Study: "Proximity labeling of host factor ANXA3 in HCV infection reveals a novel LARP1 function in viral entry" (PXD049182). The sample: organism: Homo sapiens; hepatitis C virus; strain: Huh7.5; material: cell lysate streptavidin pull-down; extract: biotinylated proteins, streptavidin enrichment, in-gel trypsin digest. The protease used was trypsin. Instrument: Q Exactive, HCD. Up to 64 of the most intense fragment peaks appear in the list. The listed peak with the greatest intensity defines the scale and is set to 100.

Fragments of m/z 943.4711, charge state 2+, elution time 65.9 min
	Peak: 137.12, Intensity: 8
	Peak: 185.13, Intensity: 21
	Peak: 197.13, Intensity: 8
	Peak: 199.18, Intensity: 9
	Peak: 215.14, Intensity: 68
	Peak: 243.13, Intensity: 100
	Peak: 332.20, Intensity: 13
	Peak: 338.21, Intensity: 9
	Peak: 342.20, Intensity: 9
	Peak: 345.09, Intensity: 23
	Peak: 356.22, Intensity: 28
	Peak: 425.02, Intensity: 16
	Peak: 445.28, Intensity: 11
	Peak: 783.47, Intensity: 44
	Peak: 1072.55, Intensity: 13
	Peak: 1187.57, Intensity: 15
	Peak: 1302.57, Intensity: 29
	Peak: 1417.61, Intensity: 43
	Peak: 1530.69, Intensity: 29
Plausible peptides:
1. EIILDDDEC[Carbamidomethyl]PLQIFR[Label:13C(6)15N(4)], 99%
PTMs: carbamidomethylation on C9 and a heavy SILAC label on R15 | Monoisotopic mass: 1884.9167 Da | Mass error: +5.8 ppm | Share of listed intensity explained: 81% | Cleavages seen: 9 of 14 | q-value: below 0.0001 | Protein match: Afadin (AFDN, P55196) | Protein positions: 316-330 | Observed mass: 1884.928 Da | Order not fixed by the main ion series: E1-I2, E8-C9, P10-Q12
Annotation: 185.13 = y1, 332.20 = y2, 445.28 = y3, 783.47 = y6, 1072.55 = y8, 1187.57 = y9, 1417.61 = y11, 1530.69 = y12, 243.13 = b2, 356.22 = b3, 338.21 = b3-H2O, 215.14 = a2, 342.20 = internal ILD